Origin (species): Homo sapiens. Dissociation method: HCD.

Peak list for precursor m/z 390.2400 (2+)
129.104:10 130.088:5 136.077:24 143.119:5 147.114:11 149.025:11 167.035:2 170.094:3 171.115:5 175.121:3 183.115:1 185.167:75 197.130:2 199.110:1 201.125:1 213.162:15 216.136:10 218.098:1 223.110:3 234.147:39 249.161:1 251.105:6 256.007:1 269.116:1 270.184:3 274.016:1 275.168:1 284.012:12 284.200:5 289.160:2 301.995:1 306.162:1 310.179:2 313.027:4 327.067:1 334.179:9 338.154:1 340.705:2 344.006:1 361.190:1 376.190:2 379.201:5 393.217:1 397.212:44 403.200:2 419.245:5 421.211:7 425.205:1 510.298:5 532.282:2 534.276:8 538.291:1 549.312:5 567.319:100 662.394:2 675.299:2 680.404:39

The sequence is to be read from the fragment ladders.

A neutral mass of 778.465 Da follows from the precursor at m/z 390.2400 with charge 2+.

With water plus a proton (19.018) as the starting point, the y ladder from the C-terminus reads:
y1 147.114: +128.096 = K
y2 234.147: +87.033 = S
y3 397.212: +163.065 = Y
y4 510.298: +113.086 = L/I
y5 567.319: +57.021 = G
y6 680.404: +113.085 = L/I
Last y ion to MH+: 99.07 = V

b ladder, read from the N-terminal end, beginning with a proton (1.007):
b2 213.162: +212.155 = a gap (could be L/I + V, in either order)
b3 270.184: +57.022 = G

The matched sequence, VLGIYSK, has a theoretical mass of 778.459 Da. Telling L from I takes more than these masses.

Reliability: secure, 99%
Fragment matches: 129.10: y1-H2O, 130.09: y1-NH3, 136.08: immonium Y, 143.12: int. LG-CO, 147.11: y1, 171.12: int. LG, 185.17: a2, 213.16: b2, 216.14: y2-H2O, 223.11: int. YS-CO, 234.15: y2, 251.11: int. YS, 270.18: b3, 284.20: int. LGI, 334.18: int. GIY, 340.71: y6++, 379.20: y3-H2O, 397.21: y3, 421.21: int. GIYS, 510.30: y4, 549.31: y5-H2O, 567.32: y5, 662.39: y6-H2O, 680.40: y6